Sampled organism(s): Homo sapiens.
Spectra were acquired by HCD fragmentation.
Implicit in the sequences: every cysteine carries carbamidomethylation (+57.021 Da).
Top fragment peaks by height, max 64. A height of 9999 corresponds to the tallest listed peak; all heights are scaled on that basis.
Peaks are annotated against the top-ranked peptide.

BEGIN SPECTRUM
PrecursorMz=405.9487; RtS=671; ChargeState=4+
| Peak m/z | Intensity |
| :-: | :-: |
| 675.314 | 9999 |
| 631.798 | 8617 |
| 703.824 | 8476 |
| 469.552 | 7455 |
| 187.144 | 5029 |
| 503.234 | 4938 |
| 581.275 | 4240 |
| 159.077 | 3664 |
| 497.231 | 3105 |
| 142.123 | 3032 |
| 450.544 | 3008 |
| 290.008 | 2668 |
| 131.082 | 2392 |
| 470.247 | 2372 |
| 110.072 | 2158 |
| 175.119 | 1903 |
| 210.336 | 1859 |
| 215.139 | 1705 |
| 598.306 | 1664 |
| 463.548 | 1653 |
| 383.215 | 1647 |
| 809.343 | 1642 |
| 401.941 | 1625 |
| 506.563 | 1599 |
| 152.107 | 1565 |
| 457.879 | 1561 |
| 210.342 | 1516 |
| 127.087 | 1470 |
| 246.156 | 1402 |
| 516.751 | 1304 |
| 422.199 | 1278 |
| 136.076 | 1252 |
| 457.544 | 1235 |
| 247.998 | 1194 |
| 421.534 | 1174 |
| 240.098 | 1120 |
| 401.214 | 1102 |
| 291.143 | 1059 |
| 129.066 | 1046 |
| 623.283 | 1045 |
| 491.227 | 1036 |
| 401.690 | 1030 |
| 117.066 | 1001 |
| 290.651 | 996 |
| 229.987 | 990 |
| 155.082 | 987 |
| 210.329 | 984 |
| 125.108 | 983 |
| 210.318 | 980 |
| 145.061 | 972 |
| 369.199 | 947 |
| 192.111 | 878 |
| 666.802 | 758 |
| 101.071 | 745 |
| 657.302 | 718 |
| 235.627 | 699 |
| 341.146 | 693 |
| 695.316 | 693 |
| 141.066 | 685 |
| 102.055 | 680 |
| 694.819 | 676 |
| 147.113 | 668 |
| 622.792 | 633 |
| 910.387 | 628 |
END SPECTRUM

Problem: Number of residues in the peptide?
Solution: It contains 14 residues.

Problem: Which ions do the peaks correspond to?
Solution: {"175.119": "y1+", "246.156": "y2+", "383.215": "y3+", "192.111": "y3++", "470.247": "y4+", "235.627": "y4++", "598.306": "y5+", "516.751": "y8++", "581.275": "y9++", "631.798": "y10++", "421.534": "y10+++", "675.314": "y11++", "450.544": "y11+++", "703.824": "y12++", "469.552": "y12+++", "503.234": "y13+++", "215.139": "b2+", "290.651": "y5-H2O++", "291.143": "y5-NH3++", "695.316": "y6-H2O+", "622.792": "y10-H2O++", "623.283": "y10-NH3++", "666.802": "y11-NH3++", "694.819": "y12-H2O++", "187.144": "a2+", "401.690": "p-NH3++++", "117.066": "int GS-CO", "131.082": "int TG-CO", "141.066": "int TG-H2O", "145.061": "int GS", "159.077": "int TG", "101.071": "imm(Q)", "102.055": "imm(E)", "110.072": "imm(H)", "136.076": "imm(Y)", "401.941": "p-NH3++++ iso1"}

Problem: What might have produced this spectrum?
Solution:
1. LTGSTERYDQSHAR: 99%

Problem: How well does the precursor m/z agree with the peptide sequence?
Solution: theoretical_mz=405.9486; error=+0.3 ppm.

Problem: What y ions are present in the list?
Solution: y1, y2, y3, y4, y5, y8, y9, y10, y11, y12 and y13.